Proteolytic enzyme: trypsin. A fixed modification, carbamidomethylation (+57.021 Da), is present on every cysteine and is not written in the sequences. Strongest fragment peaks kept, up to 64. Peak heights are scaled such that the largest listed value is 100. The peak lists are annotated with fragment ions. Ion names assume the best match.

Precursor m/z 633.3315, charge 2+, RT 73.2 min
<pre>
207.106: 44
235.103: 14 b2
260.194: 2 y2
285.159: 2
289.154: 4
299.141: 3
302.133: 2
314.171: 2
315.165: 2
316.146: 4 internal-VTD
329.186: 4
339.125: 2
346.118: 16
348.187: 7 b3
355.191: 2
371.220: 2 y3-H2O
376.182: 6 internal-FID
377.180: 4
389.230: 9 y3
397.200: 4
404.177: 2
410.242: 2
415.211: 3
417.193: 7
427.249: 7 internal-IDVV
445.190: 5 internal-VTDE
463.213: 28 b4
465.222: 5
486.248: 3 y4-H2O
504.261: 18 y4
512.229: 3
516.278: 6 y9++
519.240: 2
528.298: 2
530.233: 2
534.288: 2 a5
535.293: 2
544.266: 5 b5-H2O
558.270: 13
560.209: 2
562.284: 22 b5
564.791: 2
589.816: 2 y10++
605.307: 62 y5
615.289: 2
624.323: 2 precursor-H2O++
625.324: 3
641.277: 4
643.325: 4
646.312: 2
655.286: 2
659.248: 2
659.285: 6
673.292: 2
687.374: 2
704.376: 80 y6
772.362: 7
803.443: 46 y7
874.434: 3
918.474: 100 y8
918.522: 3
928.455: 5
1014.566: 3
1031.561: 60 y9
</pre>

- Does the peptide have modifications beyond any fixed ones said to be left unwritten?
  No, there is none to report.

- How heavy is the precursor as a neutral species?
  The expression (m/z − 1.00728) × 2 evaluates to 1264.648 Da.

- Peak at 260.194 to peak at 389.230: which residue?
  The interval measures 129.036 and matches glutamate (E), residue mass 129.043.

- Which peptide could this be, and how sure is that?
  SFIDVVTDELK (confident)

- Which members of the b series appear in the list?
  b2, b3, b4 and b5.

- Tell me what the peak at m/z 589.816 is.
  The peak at m/z 589.816 is the ion y10++, which here means the last 10 residues (FIDVVTDELK), charge 2+.

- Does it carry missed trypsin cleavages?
  No.

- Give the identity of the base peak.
  m/z 918.474: y8, the last 8 residues (DVVTDELK), charge 1+.